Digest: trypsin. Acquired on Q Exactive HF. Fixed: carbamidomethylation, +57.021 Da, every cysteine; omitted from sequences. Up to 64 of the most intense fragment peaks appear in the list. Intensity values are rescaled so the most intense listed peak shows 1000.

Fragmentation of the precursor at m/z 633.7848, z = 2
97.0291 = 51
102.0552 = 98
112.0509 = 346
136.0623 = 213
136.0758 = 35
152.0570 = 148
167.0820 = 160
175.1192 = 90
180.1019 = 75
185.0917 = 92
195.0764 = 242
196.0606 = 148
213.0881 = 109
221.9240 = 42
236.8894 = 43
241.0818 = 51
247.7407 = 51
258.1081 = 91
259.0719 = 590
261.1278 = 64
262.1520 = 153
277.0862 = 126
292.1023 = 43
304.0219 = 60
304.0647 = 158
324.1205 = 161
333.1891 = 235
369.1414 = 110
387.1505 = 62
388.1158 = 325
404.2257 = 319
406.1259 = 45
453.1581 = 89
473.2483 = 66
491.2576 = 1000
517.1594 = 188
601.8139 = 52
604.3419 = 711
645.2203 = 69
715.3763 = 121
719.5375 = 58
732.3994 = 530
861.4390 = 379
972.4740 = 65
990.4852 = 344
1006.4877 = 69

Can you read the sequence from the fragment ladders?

The precursor, m/z 633.7848 with charge state 2+, has neutral mass 1265.555 Da.

y series, read from the C-terminus, starting from water plus a proton (19.018):
y1 175.1192: +156.1014 = R
y2 262.1520: +87.0328 = S
y3 333.1891: +71.0371 = A
y4 404.2257: +71.0366 = A
y5 491.2576: +87.0319 = S
y6 604.3419: +113.0843 = L/I
y7 732.3994: +128.0575 = Q
y8 861.4390: +129.0396 = E
y9 990.4852: +129.0462 = E
What remains between the final y ion and the whole peptide (MH+)? 276.08 = a gap, perhaps E + M(+15.99)

b series, N-terminal end first, starting from the mass of a proton (1.007):
b2 277.0862: +276.0789 = a gap, perhaps E + M(+15.99)
b3 406.1259: +129.0397 = E

So far the sequence reads [276.0789 Da]EEQLSAASR, with masses in place of the unread parts. Mass does not tell L from I, so L stands for either.

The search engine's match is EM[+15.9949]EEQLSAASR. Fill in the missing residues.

Gap 276.0789 -> EM[+15.9949] (276.078)
Peptide mass: 1265.556 Da (calculated).

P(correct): 0.99
Labelled peaks: 491.2576 (y(5)) | 604.3419 (y(6)) | 259.0719 (b(2)-H2O) | 732.3994 (y(7)) | 861.4390 (y(8)) | 990.4852 (y(9)) | 388.1158 (b(3)-H2O) | 404.2257 (y(4)) | 333.1891 (y(3)) | 517.1594 (b(4)-H2O) | 262.1520 (y(2)) | 277.0862 (b(2)) | 715.3763 (y(7)-NH3) | 369.1414 (int(EEQ-H2O)) | 213.0881 (b(2)-CH4SO) | 102.0552 (a(1)) | 258.1081 (int(EQ)) | 175.1192 (y(1)) | 645.2203 (b(5)-H2O) | 473.2483 (y(5)-H2O) | 972.4740 (y(9)-H2O) | 387.1505 (int(EEQ)) | 406.1259 (b(3))